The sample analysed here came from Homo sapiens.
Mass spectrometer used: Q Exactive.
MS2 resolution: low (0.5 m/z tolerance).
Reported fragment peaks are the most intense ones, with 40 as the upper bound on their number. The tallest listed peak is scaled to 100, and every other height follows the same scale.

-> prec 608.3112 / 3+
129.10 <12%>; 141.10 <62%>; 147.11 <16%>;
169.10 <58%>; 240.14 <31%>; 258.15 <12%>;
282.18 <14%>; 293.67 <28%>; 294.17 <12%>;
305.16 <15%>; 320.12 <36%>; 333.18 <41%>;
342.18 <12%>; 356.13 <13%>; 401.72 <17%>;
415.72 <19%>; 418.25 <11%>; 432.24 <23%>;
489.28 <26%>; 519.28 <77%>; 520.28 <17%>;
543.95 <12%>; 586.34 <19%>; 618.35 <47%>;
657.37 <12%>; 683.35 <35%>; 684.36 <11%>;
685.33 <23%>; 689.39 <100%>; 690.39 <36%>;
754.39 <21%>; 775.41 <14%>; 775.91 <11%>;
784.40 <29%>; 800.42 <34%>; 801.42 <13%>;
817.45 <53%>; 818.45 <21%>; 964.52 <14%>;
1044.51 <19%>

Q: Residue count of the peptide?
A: Its length is 15 residues.

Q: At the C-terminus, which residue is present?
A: Lysine, symbol K.

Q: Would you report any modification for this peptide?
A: Yes. Present: phosphorylation on S13.

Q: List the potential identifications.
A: KEEAEVKPEVKIS[Phospho]EK, high

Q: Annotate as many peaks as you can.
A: 129.10: y1-H2O | 147.11: y1 | 240.14: b2-H2O | 258.15: b2 | 586.34: y5-H3PO4 | 683.35: y11^2 | 685.33: y6-H3PO4

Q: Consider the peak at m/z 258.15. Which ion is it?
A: That peak, m/z 258.15, is b2: the first 2 residues (KE), charge 1+.

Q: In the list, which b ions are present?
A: b2.

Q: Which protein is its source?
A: Eukaryotic translation initiation factor 3 subunit J (EIF3J, O75822), residues 60 to 74.

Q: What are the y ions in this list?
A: y1 and y11.